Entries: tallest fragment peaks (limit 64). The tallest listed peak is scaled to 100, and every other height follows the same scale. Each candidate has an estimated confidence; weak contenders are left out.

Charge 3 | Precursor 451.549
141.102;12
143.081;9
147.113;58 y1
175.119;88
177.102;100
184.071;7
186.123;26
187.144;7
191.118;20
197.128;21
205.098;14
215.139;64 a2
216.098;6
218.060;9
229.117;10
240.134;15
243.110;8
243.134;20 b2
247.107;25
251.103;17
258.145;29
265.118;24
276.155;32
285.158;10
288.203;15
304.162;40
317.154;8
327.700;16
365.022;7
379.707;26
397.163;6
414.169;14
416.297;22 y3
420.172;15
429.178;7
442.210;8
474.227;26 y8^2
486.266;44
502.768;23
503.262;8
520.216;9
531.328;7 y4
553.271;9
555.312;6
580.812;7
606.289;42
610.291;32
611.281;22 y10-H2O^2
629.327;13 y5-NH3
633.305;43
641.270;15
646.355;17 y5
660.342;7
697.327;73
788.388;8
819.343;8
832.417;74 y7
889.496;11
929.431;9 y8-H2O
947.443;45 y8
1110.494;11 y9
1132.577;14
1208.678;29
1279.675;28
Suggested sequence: IEYN[Deamidated]GEDDLRK - secure, 99%
Modified residues: deamidation on N4 | Elemental formula: C57H89N15O23 | Calculated mass: 1351.6256 Da | Share of listed intensity explained: 27% | Backbone bonds with an ion: 7 of 10 | Protein match: SRRM2 protein homolog rsr-2 (rsr-2, Q9U213) | Position in protein: 33-43 | Protein's organism: Caenorhabditis elegans | Residues the ladder does not order: I1-E2, G5-E6, L9-R10

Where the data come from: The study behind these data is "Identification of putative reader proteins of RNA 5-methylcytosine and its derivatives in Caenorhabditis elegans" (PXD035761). The specimen is from Caenorhabditis elegans. Conditions of this sample: material: whole worm lysate, RNA bait pulldown; time: gravid adult; medium: NGM plates with E. coli HB101. The enzyme used for digestion was trypsin. Source instrument: Q Exactive. Charge deconvolution was applied to those fragments whose charge was readable.